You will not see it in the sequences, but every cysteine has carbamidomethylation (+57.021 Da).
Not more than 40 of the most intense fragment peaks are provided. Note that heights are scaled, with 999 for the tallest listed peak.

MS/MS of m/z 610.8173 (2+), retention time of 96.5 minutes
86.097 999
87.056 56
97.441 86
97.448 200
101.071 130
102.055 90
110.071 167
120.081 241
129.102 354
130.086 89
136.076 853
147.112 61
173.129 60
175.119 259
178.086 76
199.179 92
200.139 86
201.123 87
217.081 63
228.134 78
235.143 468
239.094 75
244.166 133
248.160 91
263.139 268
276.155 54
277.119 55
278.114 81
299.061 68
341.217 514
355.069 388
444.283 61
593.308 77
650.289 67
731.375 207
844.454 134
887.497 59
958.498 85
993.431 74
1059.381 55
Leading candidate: VYNIEFNPPK
Chance of being right: 99%
Calculated monoisotopic mass: 1219.6237 Da | Error: -3.0 ppm | Intensity explained: 68% | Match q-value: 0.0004 | Species: Mus musculus
Labelled peaks: y1 (147.11), y2 (244.17), y3 (341.22), y6 (731.38), y7 (844.45), y8 (958.50), b2 (263.14), y1-H2O (129.10), y1-NH3 (130.09), a2 (235.14), int. NI-CO (200.14), int. NI (228.13), int. EF (277.12), int. YN (278.11), imm L/I (86.10), imm N (87.06), imm E (102.06), imm F (120.08), imm Y (136.08)

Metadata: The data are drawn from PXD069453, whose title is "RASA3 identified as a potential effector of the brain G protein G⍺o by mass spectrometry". Source organism: Mus musculus. Sample conditions: material: whole brain lysate immunoprecipitate; treatment: control IgG IP; extract: gel plug in-gel tryptic digest. Proteins were digested with trypsin. Which instrument and fragmentation? Q Exactive Plus and HCD.